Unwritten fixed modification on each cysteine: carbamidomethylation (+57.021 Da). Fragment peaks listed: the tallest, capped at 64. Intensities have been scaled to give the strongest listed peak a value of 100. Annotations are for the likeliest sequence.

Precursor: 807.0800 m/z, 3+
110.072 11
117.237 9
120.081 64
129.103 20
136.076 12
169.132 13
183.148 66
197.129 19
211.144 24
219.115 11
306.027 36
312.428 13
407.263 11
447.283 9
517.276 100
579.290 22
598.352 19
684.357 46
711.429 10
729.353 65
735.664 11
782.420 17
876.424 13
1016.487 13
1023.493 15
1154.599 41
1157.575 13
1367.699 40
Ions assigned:
y4 517.28
y6 +PD 729.35
y7 +F 876.42
y8 +F 1023.49
b6 598.35
b7 +L 711.43
b11 1154.60
y1-H2O 129.10
immonium F 120.08
Peptide: KGELGILQDAEIEFFPDPSWK
Match probability: 0.90
Modified residues: none | Elemental formula: C113H167N25O34 | Error: +3.1 ppm | Intensity explained: 47% | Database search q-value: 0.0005 | Species: Homo sapiens | Precursor neutral mass: 2418.218 Da | Residues whose order the peaks leave open: K1-I6, Q8-E11, I12-E13, P16-D17, P18-K21

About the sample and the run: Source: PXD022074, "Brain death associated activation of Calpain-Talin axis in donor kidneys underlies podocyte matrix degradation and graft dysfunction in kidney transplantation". Source species: Homo sapiens. Sample details: run type: fraction series; material: kidney cortex biopsy, pooled; fraction: gel slice 13. Cleaved with trypsin. Mass spectrometer: Q Exactive HF.